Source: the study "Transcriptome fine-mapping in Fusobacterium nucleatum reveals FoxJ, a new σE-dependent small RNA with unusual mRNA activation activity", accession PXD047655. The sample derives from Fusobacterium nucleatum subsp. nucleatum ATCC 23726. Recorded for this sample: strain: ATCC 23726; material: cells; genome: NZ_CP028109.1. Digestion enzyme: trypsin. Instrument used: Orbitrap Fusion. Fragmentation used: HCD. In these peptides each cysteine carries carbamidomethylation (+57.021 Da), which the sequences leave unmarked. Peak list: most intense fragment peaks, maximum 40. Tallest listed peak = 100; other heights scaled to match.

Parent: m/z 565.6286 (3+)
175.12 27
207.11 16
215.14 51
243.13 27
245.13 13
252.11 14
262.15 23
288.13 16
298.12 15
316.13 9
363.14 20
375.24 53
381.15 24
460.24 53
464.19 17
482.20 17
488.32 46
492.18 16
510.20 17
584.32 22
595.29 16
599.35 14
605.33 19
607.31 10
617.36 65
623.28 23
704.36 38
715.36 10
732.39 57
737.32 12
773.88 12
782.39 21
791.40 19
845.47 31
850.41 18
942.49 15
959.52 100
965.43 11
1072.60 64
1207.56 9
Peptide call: IEENHLNLDEILSR
Chance of being right: 99%
Modifications: none | Theoretical neutral mass: 1693.8635 Da | Mass error: +0.3 ppm | Explained intensity: 75% | Bonds covered: 12 of 13 | Source protein: TIGR03545 family protein (HMPREF0397_0789, D5RC54) | Protein positions: 150-163 | Neutral mass: 1693.864 Da | Order not fixed by the main ion series: E3-N4
What each peak is: 175.12: y1 | 215.14: a2 | 243.13: b2 | 245.13: y2-NH3 | 252.11: internal NH | 262.15: y2 | 363.14: internal ENH-H2O | 375.24: y3 | 381.15: internal ENH | 488.32: y4 | 510.20: internal EENH | 595.29: b10-H2O(2+) | 599.35: y5-H2O | 605.33: y10(2+) | 617.36: y5 | 623.28: b5 | 715.36: y6-NH3 | 732.39: y6 | 782.39: y13-H2O(2+) | 791.40: y13(2+) | 845.47: y7 | 850.41: b7 | 942.49: y8-NH3 | 959.52: y8 | 1072.60: y9 | 1207.56: b10